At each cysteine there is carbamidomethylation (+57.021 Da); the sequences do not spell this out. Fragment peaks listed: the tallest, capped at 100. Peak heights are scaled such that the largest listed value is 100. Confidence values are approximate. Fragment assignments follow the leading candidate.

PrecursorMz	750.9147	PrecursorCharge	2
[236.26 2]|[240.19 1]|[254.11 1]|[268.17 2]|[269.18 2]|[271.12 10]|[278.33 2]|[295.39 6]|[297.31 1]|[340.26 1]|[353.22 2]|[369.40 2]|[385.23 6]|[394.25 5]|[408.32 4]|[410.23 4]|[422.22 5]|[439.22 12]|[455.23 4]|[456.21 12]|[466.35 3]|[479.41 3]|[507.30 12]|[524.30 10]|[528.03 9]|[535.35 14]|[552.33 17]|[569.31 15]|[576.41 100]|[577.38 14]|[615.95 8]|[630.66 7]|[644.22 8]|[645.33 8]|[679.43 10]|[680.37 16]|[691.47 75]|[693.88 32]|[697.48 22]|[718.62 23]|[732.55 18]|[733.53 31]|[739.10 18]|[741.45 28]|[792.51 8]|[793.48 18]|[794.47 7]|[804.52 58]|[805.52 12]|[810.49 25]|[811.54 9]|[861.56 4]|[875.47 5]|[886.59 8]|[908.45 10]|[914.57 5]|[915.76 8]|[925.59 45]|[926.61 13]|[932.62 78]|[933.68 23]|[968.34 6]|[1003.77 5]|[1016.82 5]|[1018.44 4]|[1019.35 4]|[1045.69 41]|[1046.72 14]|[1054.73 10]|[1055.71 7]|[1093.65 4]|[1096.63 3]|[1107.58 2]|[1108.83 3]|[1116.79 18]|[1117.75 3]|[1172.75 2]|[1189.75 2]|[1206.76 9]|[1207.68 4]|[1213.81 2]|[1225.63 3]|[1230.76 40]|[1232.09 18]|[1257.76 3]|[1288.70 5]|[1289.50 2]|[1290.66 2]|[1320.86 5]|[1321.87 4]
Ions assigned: b3 271.12 | y2 295.39 | b4 385.23 | y3 408.32 | b5-NH3 439.22 | b5 456.21 | y4 479.41 | b6-NH3 552.33 | b6 569.31 | y5 576.41 | y5+i 577.38 | y11^2 615.95 | b7-H2O 679.43 | b7-NH3 680.37 | y6 691.47 | y13^2 693.88 | b7 697.48 | b8-H2O 792.51 | b8-NH3 793.48 | b8-NH3+i 794.47 | y7 804.52 | y7+i 805.52 | b8 810.49 | b8+i 811.54 | b9-NH3 908.45 | y8-H2O 914.57 | b9 925.59 | b9+i 926.61 | y8 932.62 | y8+i 933.68 | y9 1045.69 | y9+i 1046.72 | b11 1093.65 | y10 1116.79 | y10+i 1117.75 | b12-NH3 1189.75 | b12 1206.76 | b12+i 1207.68 | y11-NH3 1213.81 | y11 1230.76 | b13 1320.86 | b13+i 1321.87
Peptide call: NGVNALQLDPALNR(+6.02)
Match confidence: very high, 99%
Modifications: a heavy SILAC label on R14
Chemical formula: C57[13C]6H107N21O21
Mass error: -0.2 ppm
Intensity explained: 71%
Bond coverage: 12 of 13
Stretches of unproven order: G2-V3

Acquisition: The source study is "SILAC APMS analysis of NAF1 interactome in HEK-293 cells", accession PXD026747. Taxon: Homo sapiens. Enzyme used for proteolysis: trypsin. Tandem mass spectra were obtained on LTQ Orbitrap Elite. MS2 resolution: low (0.5 m/z tolerance).